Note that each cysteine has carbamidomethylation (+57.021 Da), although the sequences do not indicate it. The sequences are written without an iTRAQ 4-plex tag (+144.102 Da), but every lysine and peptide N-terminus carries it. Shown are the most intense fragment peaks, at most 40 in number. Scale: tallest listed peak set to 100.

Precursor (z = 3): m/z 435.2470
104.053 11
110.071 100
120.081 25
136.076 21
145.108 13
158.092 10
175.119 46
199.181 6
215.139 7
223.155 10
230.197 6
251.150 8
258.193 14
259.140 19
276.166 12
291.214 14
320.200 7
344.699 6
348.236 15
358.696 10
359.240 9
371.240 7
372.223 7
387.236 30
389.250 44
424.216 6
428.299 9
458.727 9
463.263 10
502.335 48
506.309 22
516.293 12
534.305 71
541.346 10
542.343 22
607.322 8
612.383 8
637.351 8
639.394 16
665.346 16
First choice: LEFMHILTR (prob. 0.99)
Formula: C57[13C]3H98N15[15N]O14S | Theoretical neutral mass: 1302.7240 Da | Mass error: -3.7 ppm | Matched intensity: 79% | Bonds covered: 8 of 8 | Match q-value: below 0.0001 | Observed mass: 1302.719 Da | Order not shown by the fragments: none
Ions assigned: 104.053 [imm. M] | 110.071 [imm. H] | 120.081 [imm. F] | 145.108 [intact tag] | 158.092 [y1-NH3] | 175.119 [y1] | 215.139 [int LT] | 223.155 [int HI-CO] | 230.197 [a1] | 251.150 [int HI] | 258.193 [b1] | 259.140 [y2-NH3] | 276.166 [y2] | 320.200 [y5 2+] | 359.240 [a2] | 371.240 [y3-H2O] | 372.223 [y3-NH3] | 387.236 [b2] | 389.250 [y3] | 502.335 [y4] | 506.309 [a3] | 516.293 [b3-H2O] | 534.305 [b3] | 637.351 [a4] | 639.394 [y5] | 665.346 [b4]

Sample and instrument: The sample was prepared from Mus musculus. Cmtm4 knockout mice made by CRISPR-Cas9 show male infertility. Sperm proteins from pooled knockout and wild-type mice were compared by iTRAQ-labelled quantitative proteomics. Conditions of this sample: material: sperm; itraq mix: Cmtm4 knockout and wild type. Digested with trypsin. Spectra were acquired on Q Exactive.